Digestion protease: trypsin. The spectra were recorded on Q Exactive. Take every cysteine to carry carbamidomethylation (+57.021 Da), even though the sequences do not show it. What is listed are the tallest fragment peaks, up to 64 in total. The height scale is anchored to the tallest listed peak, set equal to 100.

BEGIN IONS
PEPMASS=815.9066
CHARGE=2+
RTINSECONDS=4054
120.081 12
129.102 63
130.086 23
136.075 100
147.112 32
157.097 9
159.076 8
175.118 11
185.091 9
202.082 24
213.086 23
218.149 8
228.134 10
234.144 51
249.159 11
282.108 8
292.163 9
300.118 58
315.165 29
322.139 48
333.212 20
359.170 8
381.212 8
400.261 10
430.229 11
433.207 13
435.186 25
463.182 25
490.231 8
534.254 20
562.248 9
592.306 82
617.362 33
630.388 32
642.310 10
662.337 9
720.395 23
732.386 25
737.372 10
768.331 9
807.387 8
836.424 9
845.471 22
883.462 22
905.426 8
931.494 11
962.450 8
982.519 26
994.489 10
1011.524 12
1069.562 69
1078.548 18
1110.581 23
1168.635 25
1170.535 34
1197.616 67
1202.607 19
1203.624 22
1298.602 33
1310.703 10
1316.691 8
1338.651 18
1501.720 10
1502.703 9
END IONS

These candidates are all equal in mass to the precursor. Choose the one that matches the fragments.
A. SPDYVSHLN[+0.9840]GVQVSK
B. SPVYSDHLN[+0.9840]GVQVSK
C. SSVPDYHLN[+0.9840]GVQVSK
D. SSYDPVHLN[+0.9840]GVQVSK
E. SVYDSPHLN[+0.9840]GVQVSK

A
The matched b and y ions number 15 for A, 11 for B, 9 for C, 9 for D and 9 for E.

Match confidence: confident, 99%
What each peak is: Imm-Y (136.075) | y10 (1069.562) | y1-18 (129.102) | b3 (300.118) | y2 (234.144) | b11 (1170.535) | b12 (1298.602) | y6 (617.362) | y1 (147.112) | int. QVS (315.165) | y9 (982.519) | y11 (1168.635) | a4 (435.186) | b4 (463.182) | y7 (732.386) | int. PD (213.086) | y1-17 (130.086) | y8 (845.471) | y3 (333.212) | a5 (534.254) | int. VQ (228.134) | a2 (157.097) | b5 (562.248) | b7-18 (768.331) | b2 (185.091) | parent-17^2 (807.387) | b3-18 (282.108)